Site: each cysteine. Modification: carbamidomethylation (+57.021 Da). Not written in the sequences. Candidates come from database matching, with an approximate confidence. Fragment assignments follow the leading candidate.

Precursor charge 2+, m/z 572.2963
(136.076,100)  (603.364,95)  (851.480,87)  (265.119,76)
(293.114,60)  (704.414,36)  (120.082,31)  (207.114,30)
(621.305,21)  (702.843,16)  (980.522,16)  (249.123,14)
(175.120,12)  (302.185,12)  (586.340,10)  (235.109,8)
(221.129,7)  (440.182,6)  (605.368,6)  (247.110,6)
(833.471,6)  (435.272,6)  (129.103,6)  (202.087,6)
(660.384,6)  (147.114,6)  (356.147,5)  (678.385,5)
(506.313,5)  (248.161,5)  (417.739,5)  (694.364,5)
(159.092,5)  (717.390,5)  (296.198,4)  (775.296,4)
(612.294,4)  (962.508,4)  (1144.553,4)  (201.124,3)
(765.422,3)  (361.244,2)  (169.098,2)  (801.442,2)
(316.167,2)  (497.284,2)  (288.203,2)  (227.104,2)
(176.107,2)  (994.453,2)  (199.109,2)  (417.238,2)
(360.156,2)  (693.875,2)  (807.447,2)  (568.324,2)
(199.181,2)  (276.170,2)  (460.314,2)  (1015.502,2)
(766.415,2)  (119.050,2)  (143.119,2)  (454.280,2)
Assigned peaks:
immonium F: 120.082
immonium Y: 136.076
int PA: 169.098
y1: 175.120
int TP: 199.109
int FT-CO: 221.129
int FT: 249.123
a2: 265.119
y2: 288.203
b2: 293.114
y5 2+: 302.185
int PAF: 316.167
y7-H2O 2+: 417.238
y3: 435.272
b3: 440.182
y4: 506.313
y5-NH3: 586.340
y5: 603.364
y6: 704.414
y7-H2O: 833.471
y7: 851.480
y8-H2O: 962.508
y8: 980.522
ID: YQ(deam)FTPAFLR
Confidence: almost certain
Chemical formula: C56H78N12O14
Calculated mass: 1142.5760 Da
Precursor error: +1.7 ppm
Matched intensity: 75%
Observed mass: 1142.578 Da

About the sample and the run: The material is from Homo sapiens. Cleaved with trypsin. Tandem mass spectra were obtained by HCD.